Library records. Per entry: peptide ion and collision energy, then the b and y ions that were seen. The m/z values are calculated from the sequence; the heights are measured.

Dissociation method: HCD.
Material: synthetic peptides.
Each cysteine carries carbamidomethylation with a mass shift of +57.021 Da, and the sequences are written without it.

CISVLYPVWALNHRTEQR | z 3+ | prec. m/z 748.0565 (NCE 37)
175.119 -- 342 [y1+]
274.122 -- 500 [b2+]
303.178 -- 552 [y2+]
361.154 -- 316 [b3+]
432.220 -- 105 [y3+]
460.222 -- 26 [b4+]
527.281 -- 53 [y8++]
533.268 -- 131 [y4+]
562.800 -- 53 [y9++]
655.839 -- 131 [y10++]
705.373 -- 53 [y11++]
753.900 -- 999 [y12++]
826.428 -- 79 [y6+]
835.432 -- 684 [y13++]
891.974 -- 473 [y14++]
940.471 -- 26 [y7+]
941.508 -- 184 [y15++]
985.024 -- 842 [y16++]
1041.566 -- 26 [y17++]
1053.555 -- 53 [y8+]
1124.592 -- 26 [y9+]
1310.671 -- 53 [y10+]
1506.792 -- 79 [y12+]

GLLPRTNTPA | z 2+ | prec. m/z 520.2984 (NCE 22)
171.113 -- 150 [b2+]
187.108 -- 759 [y2+]
284.197 -- 330 [b3+]
288.155 -- 40 [y3+]
378.704 -- 200 [y7++]
427.248 -- 60 [b8++]
435.246 -- 280 [y8++]
475.775 -- 60 [b9++]
537.351 -- 10 [b5+]
752.441 -- 60 [b7+]
756.400 -- 999 [y7+]
853.489 -- 879 [b8+]
869.484 -- 100 [y8+]

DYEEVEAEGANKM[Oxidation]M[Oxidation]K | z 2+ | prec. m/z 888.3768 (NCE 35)
147.113 -- 70 [y1+]
279.098 -- 999 [b2+]
294.148 -- 123 [y2+]
408.140 -- 911 [b3+]
441.184 -- 158 [y3+]
506.234 -- 35 [y9++]
537.183 -- 824 [b4+]
569.279 -- 88 [y4+]
570.755 -- 35 [y10++]
620.289 -- 53 [y11++]
636.251 -- 140 [b5+]
684.810 -- 35 [y12++]
749.332 -- 35 [y13++]
754.359 -- 35 [y6+]
765.294 -- 70 [b6+]
811.380 -- 245 [y7+]
836.331 -- 53 [b7+]
940.423 -- 123 [y8+]
1011.460 -- 210 [y9+]
1140.502 -- 175 [y10+]
1239.571 -- 53 [y11+]

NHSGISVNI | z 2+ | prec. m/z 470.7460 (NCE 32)
132.102 -- 569 [y1+]
246.145 -- 458 [y2+]
252.109 -- 999 [b2+]
298.643 -- 55 [b6++]
339.141 -- 305 [b3+]
396.163 -- 347 [b4+]
509.247 -- 708 [b5+]
596.279 -- 999 [b6+]
695.347 -- 264 [b7+]
809.390 -- 291 [b8+]

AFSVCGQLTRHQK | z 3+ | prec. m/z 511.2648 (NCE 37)
147.113 -- 552 [y1+]
219.113 -- 473 [b2+]
275.171 -- 131 [y2+]
306.145 -- 105 [b3+]
412.230 -- 79 [y3+]
484.275 -- 184 [y8++]
564.291 -- 999 [y9++]
568.331 -- 184 [y4+]
613.825 -- 237 [y10++]
657.341 -- 710 [y11++]
669.379 -- 315 [y5+]
782.463 -- 368 [y6+]
910.522 -- 105 [y7+]
967.543 -- 447 [y8+]
1127.574 -- 421 [y9+]

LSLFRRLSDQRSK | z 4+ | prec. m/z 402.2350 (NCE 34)
147.113 -- 60 [y1+]
201.123 -- 60 [b2+]
234.145 -- 20 [y2+]
259.656 -- 150 [y4++]
387.243 -- 20 [b6++]
431.578 -- 10 [y10+++]
458.265 -- 30 [b11+++]
469.272 -- 80 [y11+++]
487.276 -- 30 [b12+++]
498.283 -- 999 [y12+++]
518.305 -- 100 [y4+]
544.814 -- 340 [b9++]
720.363 -- 10 [y6+]

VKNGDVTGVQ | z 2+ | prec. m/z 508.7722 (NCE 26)
147.076 -- 999 [y1+]
228.171 -- 82 [b2+]
246.145 -- 110 [y2+]
303.166 -- 55 [y3+]
404.214 -- 123 [y4+]
514.262 -- 96 [b5+]
613.330 -- 68 [b6+]
714.378 -- 137 [b7+]
771.400 -- 383 [b8+]
789.374 -- 68 [y8+]
870.468 -- 739 [b9+]
917.469 -- 68 [y9+]

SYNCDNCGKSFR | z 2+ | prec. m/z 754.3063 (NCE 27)
175.119 -- 110 [y1+]
251.103 -- 160 [b2+]
322.187 -- 90 [y2+]
365.146 -- 70 [b3+]
409.219 -- 360 [y3+]
434.708 -- 20 [y7++]
525.176 -- 50 [b4+]
537.314 -- 40 [y4+]
572.237 -- 240 [y9++]
594.336 -- 130 [y5+]
629.259 -- 999 [y10++]
640.203 -- 100 [b5+]
710.790 -- 190 [y11++]
868.409 -- 300 [y7+]
914.277 -- 30 [b7+]
983.436 -- 300 [y8+]
1099.393 -- 20 [b9+]
1143.467 -- 260 [y9+]
1186.425 -- 30 [b10+]
1257.510 -- 300 [y10+]
1333.494 -- 60 [b11+]

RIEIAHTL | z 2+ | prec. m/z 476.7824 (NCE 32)
132.102 -- 40 [y1+]
233.150 -- 170 [y2+]
360.711 -- 400 [b6++]
370.208 -- 50 [y3+]
399.235 -- 100 [b3+]
411.235 -- 420 [b7++]
512.319 -- 120 [b4+]
583.356 -- 999 [b5+]
720.415 -- 230 [b6+]